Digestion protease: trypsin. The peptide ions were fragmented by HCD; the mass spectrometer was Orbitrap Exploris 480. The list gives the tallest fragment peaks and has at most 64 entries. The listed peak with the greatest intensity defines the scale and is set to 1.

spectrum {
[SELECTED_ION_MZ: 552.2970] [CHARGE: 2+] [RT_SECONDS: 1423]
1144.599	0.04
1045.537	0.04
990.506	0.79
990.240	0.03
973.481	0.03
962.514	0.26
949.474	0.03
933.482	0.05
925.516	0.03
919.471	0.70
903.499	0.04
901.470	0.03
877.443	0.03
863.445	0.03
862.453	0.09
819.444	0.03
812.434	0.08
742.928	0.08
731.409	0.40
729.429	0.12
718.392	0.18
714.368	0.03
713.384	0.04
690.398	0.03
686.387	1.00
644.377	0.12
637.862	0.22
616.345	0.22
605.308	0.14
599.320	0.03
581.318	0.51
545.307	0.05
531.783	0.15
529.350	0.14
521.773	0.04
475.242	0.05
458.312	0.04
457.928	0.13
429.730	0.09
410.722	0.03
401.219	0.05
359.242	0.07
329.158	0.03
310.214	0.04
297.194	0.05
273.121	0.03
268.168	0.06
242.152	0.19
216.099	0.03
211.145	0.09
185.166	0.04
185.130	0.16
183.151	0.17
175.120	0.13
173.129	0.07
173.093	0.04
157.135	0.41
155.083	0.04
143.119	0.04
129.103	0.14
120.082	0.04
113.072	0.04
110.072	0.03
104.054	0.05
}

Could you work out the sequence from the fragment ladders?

Precursor at m/z 552.2970 and 2+, hence neutral mass 1102.579 Da.

The y ladder begins at 19.018 (water plus a proton) and is read from the C-terminus:
y1 175.120: +156.102 = R
y3 359.242: +184.122 = a gap, perhaps A + L/I
y4 458.312: +99.070 = V
y5 529.350: +71.038 = A
y6 644.377: +115.027 = D
y7 731.409: +87.032 = S
y8 862.453: +131.044 = M
y9 919.471: +57.018 = G
Taking the last y ion from MH+ leaves 184.12 = a gap, perhaps A + L/I

b series, reading in from the N-terminus, initial value a proton (1.007):
b2 185.130: +184.123 = a gap, perhaps A + L/I
b3 242.152: +57.022 = G

So far the sequence reads <184.123>GMSDAV<184.122>R, with masses in place of the unread parts.

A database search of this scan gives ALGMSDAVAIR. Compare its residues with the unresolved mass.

AL accounts for the 184.123 gap (calc. 184.121).
AI accounts for the 184.122 gap (calc. 184.121).
The whole peptide comes to 1102.580 Da, against 1102.579 measured.

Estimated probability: 85%
Annotated peaks: [(104.054, "Imm-M"), (157.135, "a2+"), (175.120, "y1+"), (185.130, "b2+"), (242.152, "b3+"), (359.242, "y3+"), (458.312, "y4+"), (529.350, "y5+"), (644.377, "y6+"), (731.409, "y7+"), (862.453, "y8+"), (901.470, "y9-H2O+"), (919.471, "y9+")]
Apparently also in the isolation window: IKGQGDVNIIAEQIR (3+), giving y4+ 545.307, b6+ 599.320, y5+ 616.345, y6+ 729.429, b8+ 812.434, b9+ 925.516